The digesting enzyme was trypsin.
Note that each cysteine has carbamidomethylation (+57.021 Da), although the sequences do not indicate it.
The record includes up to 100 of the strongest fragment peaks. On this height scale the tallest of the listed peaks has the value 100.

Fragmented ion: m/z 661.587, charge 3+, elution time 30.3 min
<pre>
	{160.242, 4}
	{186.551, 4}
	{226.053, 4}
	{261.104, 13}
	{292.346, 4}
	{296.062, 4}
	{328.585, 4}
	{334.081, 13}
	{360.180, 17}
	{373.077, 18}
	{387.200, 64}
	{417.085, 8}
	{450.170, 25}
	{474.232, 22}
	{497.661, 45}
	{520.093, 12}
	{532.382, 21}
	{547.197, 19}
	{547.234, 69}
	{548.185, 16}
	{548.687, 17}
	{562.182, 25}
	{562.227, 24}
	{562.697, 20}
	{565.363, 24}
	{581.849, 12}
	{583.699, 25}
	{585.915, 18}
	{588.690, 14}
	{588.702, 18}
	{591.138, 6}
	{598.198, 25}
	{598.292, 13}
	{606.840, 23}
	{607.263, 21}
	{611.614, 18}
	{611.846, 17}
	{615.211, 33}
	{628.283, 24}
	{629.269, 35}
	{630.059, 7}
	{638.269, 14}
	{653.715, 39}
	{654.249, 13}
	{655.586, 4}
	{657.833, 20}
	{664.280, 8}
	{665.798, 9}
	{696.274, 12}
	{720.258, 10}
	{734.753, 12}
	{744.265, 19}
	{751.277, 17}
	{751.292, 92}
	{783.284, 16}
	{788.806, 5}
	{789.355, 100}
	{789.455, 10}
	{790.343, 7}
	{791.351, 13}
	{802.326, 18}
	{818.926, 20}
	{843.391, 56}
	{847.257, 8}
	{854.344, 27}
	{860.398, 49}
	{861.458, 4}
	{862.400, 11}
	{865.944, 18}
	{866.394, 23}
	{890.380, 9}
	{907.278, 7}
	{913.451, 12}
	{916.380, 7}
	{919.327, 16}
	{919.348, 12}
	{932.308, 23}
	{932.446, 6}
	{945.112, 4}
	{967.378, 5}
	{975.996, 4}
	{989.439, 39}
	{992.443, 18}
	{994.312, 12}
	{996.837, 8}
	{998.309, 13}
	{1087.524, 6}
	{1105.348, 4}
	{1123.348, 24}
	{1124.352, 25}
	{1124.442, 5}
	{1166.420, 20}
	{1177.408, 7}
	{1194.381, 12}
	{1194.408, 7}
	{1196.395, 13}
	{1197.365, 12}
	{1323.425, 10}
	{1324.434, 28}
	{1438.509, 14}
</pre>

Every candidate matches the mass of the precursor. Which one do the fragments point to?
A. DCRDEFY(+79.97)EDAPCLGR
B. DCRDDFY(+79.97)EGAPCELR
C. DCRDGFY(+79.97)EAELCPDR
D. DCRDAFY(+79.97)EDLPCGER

(C)
Matching the b and y ions to the spectrum gives 4 for A, 2 for B, 14 for C and 2 for D.

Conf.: 99%
Fragment matches: 387.200 y3, 497.661 b7^2+, 547.197 b4, 547.234 y4, 562.182 b8^2+, 588.690 b9-H2O^2+, 653.715 b10-NH3^2+, 655.586 parent-H2O^3+, 751.277 b6, 789.355 y6, 854.344 y13^2+, 860.398 y7, 989.439 y8, 994.312 b7, 1105.348 b8-H2O, 1123.348 b8, 1124.352 b8 isotope, 1194.381 b9, 1323.425 b10